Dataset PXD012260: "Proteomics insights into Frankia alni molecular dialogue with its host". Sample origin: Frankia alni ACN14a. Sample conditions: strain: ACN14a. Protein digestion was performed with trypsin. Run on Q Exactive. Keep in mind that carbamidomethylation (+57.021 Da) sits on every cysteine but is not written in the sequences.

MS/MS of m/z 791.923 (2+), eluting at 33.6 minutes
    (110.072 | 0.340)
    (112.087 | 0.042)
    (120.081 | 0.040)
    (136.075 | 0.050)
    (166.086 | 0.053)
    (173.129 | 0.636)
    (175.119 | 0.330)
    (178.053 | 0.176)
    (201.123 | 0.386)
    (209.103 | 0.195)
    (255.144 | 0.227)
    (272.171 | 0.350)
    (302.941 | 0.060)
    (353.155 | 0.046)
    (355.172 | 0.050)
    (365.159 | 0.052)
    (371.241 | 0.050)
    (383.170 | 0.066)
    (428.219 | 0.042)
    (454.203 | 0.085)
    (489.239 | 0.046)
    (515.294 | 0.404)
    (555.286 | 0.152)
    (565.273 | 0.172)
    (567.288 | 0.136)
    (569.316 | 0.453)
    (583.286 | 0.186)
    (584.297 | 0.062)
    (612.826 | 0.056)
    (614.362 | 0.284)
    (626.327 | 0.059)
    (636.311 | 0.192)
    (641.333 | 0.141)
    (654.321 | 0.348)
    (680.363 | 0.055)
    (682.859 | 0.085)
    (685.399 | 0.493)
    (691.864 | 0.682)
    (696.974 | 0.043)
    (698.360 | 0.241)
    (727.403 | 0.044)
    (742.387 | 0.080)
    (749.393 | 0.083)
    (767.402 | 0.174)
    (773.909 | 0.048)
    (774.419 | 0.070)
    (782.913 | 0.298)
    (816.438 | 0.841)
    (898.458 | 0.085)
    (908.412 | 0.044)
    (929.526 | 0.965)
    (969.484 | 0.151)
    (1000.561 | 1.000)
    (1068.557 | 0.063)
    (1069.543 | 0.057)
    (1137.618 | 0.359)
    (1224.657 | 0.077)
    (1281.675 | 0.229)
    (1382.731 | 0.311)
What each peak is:
175.12: y1 +R
272.17: y2 +P
371.24: y3 +V
515.29: y5 +GS
614.36: y6 +V
685.40: y7 +A
816.44: y8 +M
929.53: y9 +L
1000.56: y10 +A
1137.62: y11 +H
569.32: y11^2
1224.66: y12 +S
612.83: y12^2
1281.68: y13 +G
641.33: y13^2
1382.73: y14 +T
691.86: y14^2
201.12: b2 +TV
583.29: b6
654.32: b7 +A
767.40: b8 +L
969.48: b10 +MA
1068.56: b11 +V
255.14: y2-NH3
682.86: y14-H2O^2
428.22: b5-H2O
565.27: b6-H2O
636.31: b7-H2O
749.39: b8-H2O
173.13: a2
555.29: a6
626.33: a7
782.91: precursor-H2O^2
209.10: internal HA
353.16: internal GSHA
383.17: internal TGSH
110.07: H immonium
112.09: R-NH3 immonium
First choice: TVTGSHALMAVGSVPR
Match confidence: 0.99
Alternatives: -
Cleavages seen: 13 of 15 | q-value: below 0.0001